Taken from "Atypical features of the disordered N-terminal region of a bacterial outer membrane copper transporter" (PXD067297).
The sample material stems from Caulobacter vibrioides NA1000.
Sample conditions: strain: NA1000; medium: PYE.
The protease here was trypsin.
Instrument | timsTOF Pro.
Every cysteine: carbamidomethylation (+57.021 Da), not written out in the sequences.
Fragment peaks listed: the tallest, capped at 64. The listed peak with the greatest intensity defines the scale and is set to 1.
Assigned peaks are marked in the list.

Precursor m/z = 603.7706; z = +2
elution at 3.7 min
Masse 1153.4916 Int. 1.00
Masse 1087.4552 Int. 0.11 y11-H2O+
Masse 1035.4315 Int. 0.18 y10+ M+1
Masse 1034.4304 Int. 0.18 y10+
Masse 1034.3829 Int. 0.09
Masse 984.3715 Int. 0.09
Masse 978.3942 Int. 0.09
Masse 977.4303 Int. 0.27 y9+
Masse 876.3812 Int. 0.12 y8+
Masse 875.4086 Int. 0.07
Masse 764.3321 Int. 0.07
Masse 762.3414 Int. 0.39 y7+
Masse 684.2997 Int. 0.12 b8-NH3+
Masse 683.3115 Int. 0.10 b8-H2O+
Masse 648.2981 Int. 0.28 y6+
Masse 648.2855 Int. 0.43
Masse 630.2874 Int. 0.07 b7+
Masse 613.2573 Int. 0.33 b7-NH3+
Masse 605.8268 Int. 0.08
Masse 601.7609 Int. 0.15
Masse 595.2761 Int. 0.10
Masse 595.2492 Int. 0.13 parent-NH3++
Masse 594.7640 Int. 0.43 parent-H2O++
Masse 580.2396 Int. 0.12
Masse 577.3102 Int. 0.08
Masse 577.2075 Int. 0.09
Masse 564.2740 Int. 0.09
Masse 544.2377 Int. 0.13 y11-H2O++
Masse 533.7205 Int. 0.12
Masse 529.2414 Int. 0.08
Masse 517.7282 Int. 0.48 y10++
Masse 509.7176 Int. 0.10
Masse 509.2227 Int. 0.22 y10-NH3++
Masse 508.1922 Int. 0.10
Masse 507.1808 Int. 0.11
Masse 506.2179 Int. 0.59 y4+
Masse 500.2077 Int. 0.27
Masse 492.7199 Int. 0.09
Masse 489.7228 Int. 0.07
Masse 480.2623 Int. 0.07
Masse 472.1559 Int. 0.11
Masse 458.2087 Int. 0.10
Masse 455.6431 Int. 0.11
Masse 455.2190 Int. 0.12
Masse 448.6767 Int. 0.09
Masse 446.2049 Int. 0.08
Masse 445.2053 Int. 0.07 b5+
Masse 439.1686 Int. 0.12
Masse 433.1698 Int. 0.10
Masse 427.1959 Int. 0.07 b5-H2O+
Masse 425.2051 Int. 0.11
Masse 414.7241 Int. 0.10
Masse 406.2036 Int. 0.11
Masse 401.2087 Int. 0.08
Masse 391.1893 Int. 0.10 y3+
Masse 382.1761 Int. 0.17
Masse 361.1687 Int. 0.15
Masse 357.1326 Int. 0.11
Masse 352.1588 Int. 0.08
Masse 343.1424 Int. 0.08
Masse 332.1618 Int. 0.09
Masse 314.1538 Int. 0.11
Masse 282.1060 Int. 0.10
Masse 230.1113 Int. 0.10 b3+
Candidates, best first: {"TAGTNNAAN[Deamidated]TDR": 0.98}
PTMs: deamidation on N9
Precursor error: -0.5 ppm
Explained intensity: 44%
Organism: Caulobacter vibrioides
Residues the ladder does not order: T1-A2, T10-R12